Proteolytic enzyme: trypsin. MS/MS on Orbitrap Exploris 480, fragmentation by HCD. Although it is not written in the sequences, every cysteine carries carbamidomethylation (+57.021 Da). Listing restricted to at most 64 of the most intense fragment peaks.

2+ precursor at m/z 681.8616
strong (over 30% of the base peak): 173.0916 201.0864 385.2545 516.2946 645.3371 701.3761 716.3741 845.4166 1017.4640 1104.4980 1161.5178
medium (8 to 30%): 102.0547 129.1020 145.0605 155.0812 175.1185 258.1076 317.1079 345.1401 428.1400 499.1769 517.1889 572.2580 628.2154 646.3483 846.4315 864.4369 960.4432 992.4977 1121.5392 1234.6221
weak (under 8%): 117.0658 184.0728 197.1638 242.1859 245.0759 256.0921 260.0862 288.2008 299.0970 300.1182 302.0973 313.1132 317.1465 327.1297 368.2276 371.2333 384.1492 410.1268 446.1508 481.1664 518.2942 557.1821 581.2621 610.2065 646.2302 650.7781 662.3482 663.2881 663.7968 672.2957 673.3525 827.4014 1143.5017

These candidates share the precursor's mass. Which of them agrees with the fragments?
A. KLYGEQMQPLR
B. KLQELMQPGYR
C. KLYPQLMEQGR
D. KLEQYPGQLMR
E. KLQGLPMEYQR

KLEQYPGQLMR (D). Matched b and y ions stand at 6 for A, 5 for B, 4 for C, 8 for D and 4 for E.

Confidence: 99%
Interpreted peaks: y1 (175.12); y6 (701.38); y7 (864.44); y8 (992.50); y9 (1121.54); y10 (1234.62); b2 (242.19); b5 (662.35); prec-NH3++ (673.35); immonium E (102.05)
Likely interfering peptide: AEGSGDEAEMPIR, charge 2, m/z 681.30; its peaks: b2 (201.09); b3 (258.11); y2 (288.20); b4 (345.14); y3 (385.25); y4 (516.29); b6 (517.19); y5 (645.34); b7 (646.23); y6 (716.37); y7 (845.42); y8 (960.44); y9 (1017.46); y10 (1104.50); y11 (1161.52)